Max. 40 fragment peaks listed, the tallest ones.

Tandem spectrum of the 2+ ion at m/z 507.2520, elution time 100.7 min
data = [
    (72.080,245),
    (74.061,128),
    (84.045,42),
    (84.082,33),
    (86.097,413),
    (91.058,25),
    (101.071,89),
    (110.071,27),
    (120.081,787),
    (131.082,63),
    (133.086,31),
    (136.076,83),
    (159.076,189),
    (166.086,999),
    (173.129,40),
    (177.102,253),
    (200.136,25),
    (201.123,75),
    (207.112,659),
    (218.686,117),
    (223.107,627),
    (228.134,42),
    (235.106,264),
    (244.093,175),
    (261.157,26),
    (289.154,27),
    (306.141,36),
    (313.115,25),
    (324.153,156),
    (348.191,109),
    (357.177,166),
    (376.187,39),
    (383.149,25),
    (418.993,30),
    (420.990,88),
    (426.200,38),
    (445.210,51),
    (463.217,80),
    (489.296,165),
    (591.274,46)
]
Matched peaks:
- y1 +F, 166.086
- y2 +G, 223.107
- y3 +T, 324.153
- b2 +SF, 235.106
- b3 +L, 348.191
- b4 +D, 463.217
- b5 +Q, 591.274
- y3-H2O, 306.141
- b4-H2O, 445.210
- a2, 207.112
- internal TG-CO, 131.082
- internal TG, 159.076
- internal VT-CO, 173.129
- internal VT, 201.123
- internal QV, 228.134
- internal DQ, 244.093
- internal FL, 261.157
- internal LDQ, 357.177
- internal FLD, 376.187
- immonium V, 72.080
- immonium T, 74.061
- immonium Q-NH3, 84.045
- immonium L/I, 86.097
- immonium Q, 101.071
- immonium F, 120.081
Interpretation: SFLDQVTGF, probability 99%
Mods: none; Chemical formula: C47H68N10O15; Theoretical neutral mass: 1012.4866 Da; Share of listed intensity explained: 85%; Bonds covered: 7 of 8; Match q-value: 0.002; Protein's organism: Homo sapiens; Order not fixed by the main ion series: S1-F2

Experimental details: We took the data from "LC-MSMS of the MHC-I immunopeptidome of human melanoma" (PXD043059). Taxon: Homo sapiens. Recorded for this sample: extract: MHC class I immunoprecipitated peptides. Was there a digestion step? No, the peptides were measured without protease treatment. Analysis was carried out on orbitrap.